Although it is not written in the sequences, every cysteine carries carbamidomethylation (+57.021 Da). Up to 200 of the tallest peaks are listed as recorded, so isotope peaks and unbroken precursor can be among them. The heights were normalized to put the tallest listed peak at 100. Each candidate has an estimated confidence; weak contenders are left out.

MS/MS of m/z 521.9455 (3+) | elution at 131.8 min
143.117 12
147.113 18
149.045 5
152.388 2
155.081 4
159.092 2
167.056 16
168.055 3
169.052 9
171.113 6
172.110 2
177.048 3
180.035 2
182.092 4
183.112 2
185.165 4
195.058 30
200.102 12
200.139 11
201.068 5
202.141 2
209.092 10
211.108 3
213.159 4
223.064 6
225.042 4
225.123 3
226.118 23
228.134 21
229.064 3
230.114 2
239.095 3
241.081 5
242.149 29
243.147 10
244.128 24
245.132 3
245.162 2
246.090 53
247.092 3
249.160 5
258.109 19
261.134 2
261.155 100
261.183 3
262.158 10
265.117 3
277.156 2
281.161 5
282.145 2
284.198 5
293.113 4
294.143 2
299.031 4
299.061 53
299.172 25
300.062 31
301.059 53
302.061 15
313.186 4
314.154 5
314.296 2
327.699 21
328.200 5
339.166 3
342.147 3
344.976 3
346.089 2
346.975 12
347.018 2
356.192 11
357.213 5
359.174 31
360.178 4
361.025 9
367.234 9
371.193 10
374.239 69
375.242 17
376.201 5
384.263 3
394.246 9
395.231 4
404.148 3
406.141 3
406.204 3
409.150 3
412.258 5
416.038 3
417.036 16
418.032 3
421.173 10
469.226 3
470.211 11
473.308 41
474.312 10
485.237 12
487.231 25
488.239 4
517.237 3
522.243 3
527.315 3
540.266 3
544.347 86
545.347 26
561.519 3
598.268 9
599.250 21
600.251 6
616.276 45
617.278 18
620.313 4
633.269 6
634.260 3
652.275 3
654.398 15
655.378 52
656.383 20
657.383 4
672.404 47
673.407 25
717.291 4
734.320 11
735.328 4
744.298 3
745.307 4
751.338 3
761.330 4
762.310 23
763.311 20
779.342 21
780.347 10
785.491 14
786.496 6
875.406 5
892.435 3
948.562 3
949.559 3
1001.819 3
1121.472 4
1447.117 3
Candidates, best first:
* MNLQEYLQAVINK: near certain, 99%
PTMs: none | Formula: C69H114N18O21S | Precursor error: +1.3 ppm | Bonds covered: 11 of 12 | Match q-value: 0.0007 | Organism: Bdellovibrio bacteriovorus | Measured neutral mass: 1562.815 Da | Termini: one end was not made by the enzyme | Residues the ladder does not order: M1-N2
Identified fragments: 143.12 is int AV-CO, 147.11 is y1, 171.11 is int AV, 172.11 is int QA-CO, 185.17 is int VI-CO, 200.10 is int QA, 200.14 is int NL-CO, 213.16 is int VI, 228.13 is int NL, 229.06 is b2-NH3, 230.11 is int QE-CO, 242.15 is int LQ, 243.15 is y2-H2O, 244.13 is y2-NH3, 245.13 is y2-NH3 13C, 246.09 is b2, 247.09 is b2 13C, 249.16 is int YL-CO, 258.11 is int QE, 261.16 is y2, 262.16 is y2 13C, 265.12 is int EY-CO, 277.16 is int YL, 284.20 is int AVI, 293.11 is int EY, 299.17 is int QAV, 313.19 is int LQA, 342.15 is b3-NH3, 356.19 is int NLQ, 357.21 is y3-NH3, 359.17 is b3, 360.18 is b3 13C, 371.19 is int LQE, 374.24 is y3, 375.24 is y3 13C, 412.26 is int LQAV, 421.17 is int QEY, 469.23 is b4-H2O, 470.21 is b4-NH3, 473.31 is y4, 474.31 is y4 13C, 485.24 is int NLQE, 487.23 is b4, 488.24 is b4 13C, 527.32 is y5-NH3, 544.35 is y5, 545.35 is y5 13C, 598.27 is b5-H2O, 599.25 is b5-NH3, 600.25 is b5-NH3 13C, 616.28 is b5, 617.28 is b5 13C, 655.38 is y6-NH3, 656.38 is y6-NH3 13C, 657.38 is y6-NH3 13C2, 672.40 is y6, 673.41 is y6 13C, 761.33 is b6-H2O, 762.31 is b6-NH3, 763.31 is b6-NH3 13C, 779.34 is b6, 780.35 is b6 13C, 785.49 is y7, 786.50 is y7 13C, 875.41 is b7-NH3, 948.56 is y8, 949.56 is y8 13C

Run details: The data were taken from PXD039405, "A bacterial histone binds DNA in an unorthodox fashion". Experimental condition: organism: Bdellovibrio bacteriovorus; material: cells; extract: whole cell extract; method: Q Exactive, HCD, 120 min gradient. Proteolysis: trypsin. Fragmentation used: HCD.